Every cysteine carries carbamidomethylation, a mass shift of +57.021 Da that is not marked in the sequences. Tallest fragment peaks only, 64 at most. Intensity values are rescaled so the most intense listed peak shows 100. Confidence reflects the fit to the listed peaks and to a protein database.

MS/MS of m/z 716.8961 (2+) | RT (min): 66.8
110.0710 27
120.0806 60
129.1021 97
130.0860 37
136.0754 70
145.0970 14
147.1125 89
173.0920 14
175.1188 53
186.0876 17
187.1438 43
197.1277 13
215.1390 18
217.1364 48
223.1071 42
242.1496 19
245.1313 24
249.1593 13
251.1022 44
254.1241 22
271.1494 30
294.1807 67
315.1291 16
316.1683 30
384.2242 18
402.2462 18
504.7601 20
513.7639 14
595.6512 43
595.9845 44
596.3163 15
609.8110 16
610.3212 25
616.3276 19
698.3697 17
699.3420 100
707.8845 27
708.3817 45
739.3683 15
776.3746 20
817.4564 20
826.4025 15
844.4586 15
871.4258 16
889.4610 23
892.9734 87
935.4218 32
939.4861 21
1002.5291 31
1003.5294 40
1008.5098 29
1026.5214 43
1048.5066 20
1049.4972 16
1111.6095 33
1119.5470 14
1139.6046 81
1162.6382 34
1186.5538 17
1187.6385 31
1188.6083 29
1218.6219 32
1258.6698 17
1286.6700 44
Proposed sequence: NRPIEESLSLFK, 99%
Measured neutral mass: 1431.778 Da; Order not shown by the fragments: N1-R2, P3-E5
Fragment annotation:
110.0710 27 none
120.0806 60 immonium F
129.1021 97 y1-H2O
130.0860 37 y1-NH3
136.0754 70 none
145.0970 14 none
147.1125 89 y1
173.0920 14 none
175.1188 53 none
186.0876 17 none
187.1438 43 none
197.1277 13 none
215.1390 18 none
217.1364 48 none
223.1071 42 none
242.1496 19 none
245.1313 24 none
249.1593 13 none
251.1022 44 none
254.1241 22 b2-NH3
271.1494 30 b2
294.1807 67 y2
315.1291 16 none
316.1683 30 none
384.2242 18 none
402.2462 18 none
504.7601 20 b9-H2O^2
513.7639 14 b9^2
595.6512 43 none
595.9845 44 none
596.3163 15 none
609.8110 16 none
610.3212 25 b5
616.3276 19 none
698.3697 17 none
699.3420 100 none
707.8845 27 prec-H2O^2
708.3817 45 prec-NH3^2
739.3683 15 b6
776.3746 20 none
817.4564 20 none
826.4025 15 b7
844.4586 15 none
871.4258 16 none
889.4610 23 none
892.9734 87 none
935.4218 32 none
939.4861 21 b8
1002.5291 31 none
1003.5294 40 none
1008.5098 29 b9-H2O
1026.5214 43 b9
1048.5066 20 none
1049.4972 16 none
1111.6095 33 a10
1119.5470 14 none
1139.6046 81 b10
1162.6382 34 y10
1186.5538 17 none
1187.6385 31 none
1188.6083 29 none
1218.6219 32 none
1258.6698 17 a11
1286.6700 44 b11

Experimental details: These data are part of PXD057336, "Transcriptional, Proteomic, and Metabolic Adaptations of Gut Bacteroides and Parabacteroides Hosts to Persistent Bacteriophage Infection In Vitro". Cleavage enzyme: trypsin. Spectra from Orbitrap Exploris 480, fragmentation method HCD.